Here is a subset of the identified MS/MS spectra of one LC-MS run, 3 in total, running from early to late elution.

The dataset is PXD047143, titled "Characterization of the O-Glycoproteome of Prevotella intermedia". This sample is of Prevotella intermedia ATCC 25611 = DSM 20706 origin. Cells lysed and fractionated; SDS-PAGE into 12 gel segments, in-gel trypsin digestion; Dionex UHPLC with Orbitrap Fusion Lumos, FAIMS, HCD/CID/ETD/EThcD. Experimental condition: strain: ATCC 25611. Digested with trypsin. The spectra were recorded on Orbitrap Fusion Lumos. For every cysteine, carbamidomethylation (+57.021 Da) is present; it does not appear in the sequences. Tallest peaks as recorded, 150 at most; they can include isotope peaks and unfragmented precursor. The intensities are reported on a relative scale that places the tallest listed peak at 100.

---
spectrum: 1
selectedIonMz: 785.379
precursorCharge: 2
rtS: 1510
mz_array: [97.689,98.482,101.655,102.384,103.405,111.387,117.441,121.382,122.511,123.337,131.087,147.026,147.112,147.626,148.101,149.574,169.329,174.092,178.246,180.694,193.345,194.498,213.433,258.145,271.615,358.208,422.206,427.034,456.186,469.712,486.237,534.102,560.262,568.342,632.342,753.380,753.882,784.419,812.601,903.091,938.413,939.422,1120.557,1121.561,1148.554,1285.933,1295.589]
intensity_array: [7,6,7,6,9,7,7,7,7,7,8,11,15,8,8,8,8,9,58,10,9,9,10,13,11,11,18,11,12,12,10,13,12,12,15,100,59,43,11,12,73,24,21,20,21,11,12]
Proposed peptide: RGQSMYTNPLM(ox)QK
Est. probability: 0.90
Runners-up: none found
Bond coverage: 5 of 12
Assignments: 147.112 -> y1, 258.145 -> y2-NH3, 358.208 -> y3-CH4SO, 422.206 -> y3, 469.712 -> b8^2, 486.237 -> internal PLM(ox)Q, 560.262 -> b5, 568.342 -> y5-CH4SO, 632.342 -> y5, 753.380 -> precursor-CH4SO^2, 753.882 -> precursor-CH4SO^2 isotope, 938.413 -> b8, 939.422 -> b8 isotope, 1120.557 -> a10, 1121.561 -> a10 isotope, 1148.554 -> b10, 1295.589 -> b11

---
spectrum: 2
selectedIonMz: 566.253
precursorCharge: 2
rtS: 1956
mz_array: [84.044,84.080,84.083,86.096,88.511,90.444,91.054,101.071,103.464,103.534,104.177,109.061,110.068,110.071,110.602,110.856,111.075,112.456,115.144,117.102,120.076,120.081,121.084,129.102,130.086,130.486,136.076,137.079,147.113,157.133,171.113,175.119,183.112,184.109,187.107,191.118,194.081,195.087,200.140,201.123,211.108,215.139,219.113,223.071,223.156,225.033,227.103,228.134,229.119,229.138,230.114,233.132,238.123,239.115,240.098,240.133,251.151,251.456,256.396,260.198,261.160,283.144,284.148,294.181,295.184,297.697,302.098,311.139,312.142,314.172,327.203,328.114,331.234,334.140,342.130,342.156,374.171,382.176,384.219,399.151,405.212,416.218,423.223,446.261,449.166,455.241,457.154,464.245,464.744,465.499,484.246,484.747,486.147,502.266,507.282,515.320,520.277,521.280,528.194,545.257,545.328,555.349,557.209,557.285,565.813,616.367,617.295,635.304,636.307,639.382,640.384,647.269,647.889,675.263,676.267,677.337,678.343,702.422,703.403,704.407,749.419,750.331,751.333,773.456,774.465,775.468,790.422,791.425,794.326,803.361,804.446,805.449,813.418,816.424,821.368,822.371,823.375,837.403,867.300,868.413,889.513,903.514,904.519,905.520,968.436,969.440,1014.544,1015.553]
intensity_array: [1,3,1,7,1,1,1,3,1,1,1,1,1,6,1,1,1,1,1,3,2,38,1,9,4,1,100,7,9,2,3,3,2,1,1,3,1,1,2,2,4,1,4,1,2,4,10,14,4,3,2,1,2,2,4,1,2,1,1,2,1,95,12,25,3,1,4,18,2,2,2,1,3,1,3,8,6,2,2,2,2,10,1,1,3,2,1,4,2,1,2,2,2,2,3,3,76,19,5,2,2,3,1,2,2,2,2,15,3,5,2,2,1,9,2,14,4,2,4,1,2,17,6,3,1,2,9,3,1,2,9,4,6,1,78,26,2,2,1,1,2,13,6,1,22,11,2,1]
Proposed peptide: YFADDPEFK
Est. probability: 0.99
Runners-up: none found
Bond coverage: 8 of 8
Assignments: 84.044 -> imm. E-H2O, 84.080 -> imm. K-NH3, 120.081 -> imm. F, 121.084 -> imm. F isotope, 129.102 -> y1-H2O, 130.086 -> y1-NH3, 136.076 -> imm. Y, 137.079 -> imm. Y isotope, 147.113 -> y1, 191.118 -> internal FA-CO, 219.113 -> internal FA, 227.103 -> internal PE, 283.144 -> a2, 284.148 -> a2 isotope, 294.181 -> y2, 295.184 -> y2 isotope, 302.098 -> internal ADD, 311.139 -> b2, 312.142 -> b2 isotope, 328.114 -> internal DDP, 334.140 -> internal FAD, 342.130 -> internal DPE, 374.171 -> internal PEF, 382.176 -> b3, 399.151 -> internal ADDP, 405.212 -> y3-H2O, 423.223 -> y3, 449.166 -> internal FADD, 457.154 -> internal DDPE, 502.266 -> y4-H2O, 520.277 -> y4, 521.280 -> y4 isotope, 617.295 -> y5-H2O, 635.304 -> y5, 636.307 -> y5 isotope, 750.331 -> y6, 751.333 -> y6 isotope, 803.361 -> y7-H2O, 821.368 -> y7, 822.371 -> y7 isotope, 823.375 -> y7 2nd isotope, 968.436 -> y8, 969.440 -> y8 isotope
Looks chimeric with: VQVTSAVDALK (2+, m/z 565.82): 228.134 -> b2, 260.198 -> y2, 327.203 -> b3, 331.234 -> y3, 446.261 -> y4, 545.328 -> y5, 616.367 -> y6, 703.403 -> y7, 804.446 -> y8, 903.514 -> y9

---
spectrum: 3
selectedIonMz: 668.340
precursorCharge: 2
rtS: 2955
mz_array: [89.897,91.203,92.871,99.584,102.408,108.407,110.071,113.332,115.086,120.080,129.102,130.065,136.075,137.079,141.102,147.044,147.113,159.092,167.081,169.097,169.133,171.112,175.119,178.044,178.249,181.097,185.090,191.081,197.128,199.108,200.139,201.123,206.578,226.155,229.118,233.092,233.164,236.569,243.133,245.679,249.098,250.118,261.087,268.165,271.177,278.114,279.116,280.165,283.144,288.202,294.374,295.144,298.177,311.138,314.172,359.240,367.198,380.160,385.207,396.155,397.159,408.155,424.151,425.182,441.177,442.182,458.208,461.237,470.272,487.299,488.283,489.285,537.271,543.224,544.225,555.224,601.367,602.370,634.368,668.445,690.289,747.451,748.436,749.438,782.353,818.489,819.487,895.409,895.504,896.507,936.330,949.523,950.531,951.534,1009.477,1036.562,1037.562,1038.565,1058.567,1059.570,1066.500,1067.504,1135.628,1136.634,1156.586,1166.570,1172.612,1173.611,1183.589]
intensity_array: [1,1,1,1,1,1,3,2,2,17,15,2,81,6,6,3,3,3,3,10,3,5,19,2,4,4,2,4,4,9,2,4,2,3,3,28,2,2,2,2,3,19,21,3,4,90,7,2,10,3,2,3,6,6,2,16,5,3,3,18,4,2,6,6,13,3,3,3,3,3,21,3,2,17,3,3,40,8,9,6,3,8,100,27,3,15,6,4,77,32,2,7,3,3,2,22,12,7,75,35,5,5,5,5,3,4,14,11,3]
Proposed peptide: YNYFFLEAIR
Est. probability: 0.99
Runners-up: none found
Bond coverage: 9 of 9
Assignments: 120.080 -> imm. F, 136.075 -> imm. Y, 137.079 -> imm. Y isotope, 175.119 -> y1, 243.133 -> internal LE, 250.118 -> a2, 261.087 -> b2-NH3, 271.177 -> y2-NH3, 278.114 -> b2, 279.116 -> b2 isotope, 283.144 -> internal YF-CO, 288.202 -> y2, 295.144 -> internal FF, 311.138 -> internal YF, 314.172 -> internal LEA, 359.240 -> y3, 424.151 -> b3-NH3, 425.182 -> internal NYF, 441.177 -> b3, 442.182 -> b3 isotope, 458.208 -> internal YFF, 461.237 -> internal FLEA, 470.272 -> y4-H2O, 488.283 -> y4, 489.285 -> y4 isotope, 537.271 -> internal FFLE, 601.367 -> y5, 602.370 -> y5 isotope, 748.436 -> y6, 749.438 -> y6 isotope, 895.504 -> y7, 896.507 -> y7 isotope, 1058.567 -> y8, 1059.570 -> y8 isotope, 1172.612 -> y9, 1173.611 -> y9 isotope